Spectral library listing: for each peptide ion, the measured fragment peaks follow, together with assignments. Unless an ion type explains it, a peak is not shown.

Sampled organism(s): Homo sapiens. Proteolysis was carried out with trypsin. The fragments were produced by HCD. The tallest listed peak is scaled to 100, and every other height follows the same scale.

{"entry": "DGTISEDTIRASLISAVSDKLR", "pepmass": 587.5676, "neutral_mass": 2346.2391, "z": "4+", "peaks": {"102.055": [15, "imm(E)"], "145.061": [11, "a2+"], "159.076": [11, "internal-GT"], "173.055": [17, "b2+"], "173.128": [15, "internal-IS-CO"], "175.119": [14, "y1+"], "187.144": [37, "internal-TI-CO"], "189.087": [12, "internal-SE-CO"], "197.128": [10, "internal-TI-H2O"], "201.123": [29, "internal-IS"], "215.139": [13, "internal-TI"], "217.081": [10, "internal-SE"], "246.107": [14, "a3+"], "256.092": [30, "b3-H2O+"], "274.102": [43, "b3+"], "288.202": [15, "y2+"], "309.681": [12, "y5++"], "359.219": [13, "y6++"], "369.177": [14, "b4-H2O+"], "394.734": [9, "y7++"], "416.298": [12, "y3+"], "438.250": [23, "y8++"], "531.327": [11, "y4+"], "583.069": [12, "precursor-H2O++++"], "583.315": [18, "precursor-NH3++++"], "618.356": [53, "y5+"], "625.351": [17, "y17+++"], "654.358": [100, "y18+++"], "692.052": [24, "y19+++"], "692.388": [33, "y19+++ isotope"], "717.423": [27, "y6+"], "788.459": [16, "y7+"], "872.995": [12, "y16++"], "875.493": [40, "y8+"], "981.035": [18, "y18++"]}}
Posterior probability: 0.99